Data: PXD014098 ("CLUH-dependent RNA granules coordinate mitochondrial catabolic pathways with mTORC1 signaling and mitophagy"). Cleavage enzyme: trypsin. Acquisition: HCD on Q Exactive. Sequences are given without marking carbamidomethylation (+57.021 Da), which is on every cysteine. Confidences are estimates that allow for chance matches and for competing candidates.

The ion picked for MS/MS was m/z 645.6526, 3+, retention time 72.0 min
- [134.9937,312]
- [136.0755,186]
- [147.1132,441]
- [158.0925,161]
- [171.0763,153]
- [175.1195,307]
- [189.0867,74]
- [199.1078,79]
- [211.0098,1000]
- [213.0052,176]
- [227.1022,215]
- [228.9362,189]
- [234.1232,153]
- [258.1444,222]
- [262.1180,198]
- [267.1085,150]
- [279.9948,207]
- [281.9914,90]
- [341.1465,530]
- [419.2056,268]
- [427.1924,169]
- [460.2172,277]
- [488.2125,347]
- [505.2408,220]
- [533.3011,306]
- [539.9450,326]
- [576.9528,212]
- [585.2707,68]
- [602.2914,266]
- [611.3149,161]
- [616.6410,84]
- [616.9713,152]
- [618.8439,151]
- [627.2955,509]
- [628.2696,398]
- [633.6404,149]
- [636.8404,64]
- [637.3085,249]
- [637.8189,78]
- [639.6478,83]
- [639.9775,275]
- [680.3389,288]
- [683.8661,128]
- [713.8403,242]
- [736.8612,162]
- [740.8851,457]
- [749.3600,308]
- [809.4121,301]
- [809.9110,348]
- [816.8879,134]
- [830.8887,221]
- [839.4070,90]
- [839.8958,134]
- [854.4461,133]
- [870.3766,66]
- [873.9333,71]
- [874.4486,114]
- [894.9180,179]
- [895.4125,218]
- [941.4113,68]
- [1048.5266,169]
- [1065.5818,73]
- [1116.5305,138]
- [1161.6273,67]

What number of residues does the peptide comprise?
17 residues in total.

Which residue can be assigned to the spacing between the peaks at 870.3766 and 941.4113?
Measured gap 71.0347 versus residue mass 71.0371: a match to alanine (A).

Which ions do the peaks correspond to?
136.0755 [imm. Y], 147.1132 [y1], 171.0763 [b2-18], 189.0867 [b2], 258.1444 [y2-17], 539.9450 [y14^3+], 616.6410 [y16^3+], 616.9713 [y16^3+ isotope], 639.6478 [p-18^3+], 639.9775 [p-17^3+], 683.8661 [y12^2+], 713.8403 [b13^2+], 740.8851 [y13^2+], 749.3600 [b14^2+], 809.4121 [y14^2+], 809.9110 [y14^2+ isotope], 830.8887 [b15^2+], 870.3766 [b8], 873.9333 [y15^2+], 894.9180 [b16^2+], 895.4125 [b16^2+ isotope], 941.4113 [b9], 1048.5266 [y9-17], 1065.5818 [y9], 1161.6273 [y10-17]

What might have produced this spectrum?
STEHNMGLALTRDAYQK
Est. probability: 0.99